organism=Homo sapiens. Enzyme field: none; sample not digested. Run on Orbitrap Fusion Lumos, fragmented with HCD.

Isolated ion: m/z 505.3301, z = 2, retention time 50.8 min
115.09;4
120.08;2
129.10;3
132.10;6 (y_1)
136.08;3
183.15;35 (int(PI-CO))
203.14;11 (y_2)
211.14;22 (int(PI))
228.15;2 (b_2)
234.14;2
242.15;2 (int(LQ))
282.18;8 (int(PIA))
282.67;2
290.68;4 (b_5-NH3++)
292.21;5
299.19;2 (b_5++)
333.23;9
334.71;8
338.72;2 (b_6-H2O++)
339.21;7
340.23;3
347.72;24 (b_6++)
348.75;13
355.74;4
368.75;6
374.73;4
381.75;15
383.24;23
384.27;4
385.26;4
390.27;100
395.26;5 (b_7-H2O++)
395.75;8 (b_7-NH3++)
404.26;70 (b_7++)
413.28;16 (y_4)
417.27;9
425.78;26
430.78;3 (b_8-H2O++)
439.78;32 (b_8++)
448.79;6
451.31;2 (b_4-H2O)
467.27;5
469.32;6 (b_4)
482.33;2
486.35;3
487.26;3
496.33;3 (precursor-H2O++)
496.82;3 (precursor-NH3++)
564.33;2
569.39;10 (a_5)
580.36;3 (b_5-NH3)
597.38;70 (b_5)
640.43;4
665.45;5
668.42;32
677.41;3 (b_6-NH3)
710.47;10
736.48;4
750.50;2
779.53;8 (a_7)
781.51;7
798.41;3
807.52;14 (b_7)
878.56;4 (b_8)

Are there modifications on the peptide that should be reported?
No, none to report.

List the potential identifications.
RAKLQPIAL (high, 99%)

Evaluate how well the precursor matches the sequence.
Since the calculated m/z is 505.3295, the error works out to +1.2 ppm.

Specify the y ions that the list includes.
y1, y2 and y4.

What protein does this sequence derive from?
Peptidyl-prolyl cis-trans isomerase D (PPID, Q08752), residues 265 to 273.

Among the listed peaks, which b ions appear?
b2, b4, b5, b6, b7 and b8.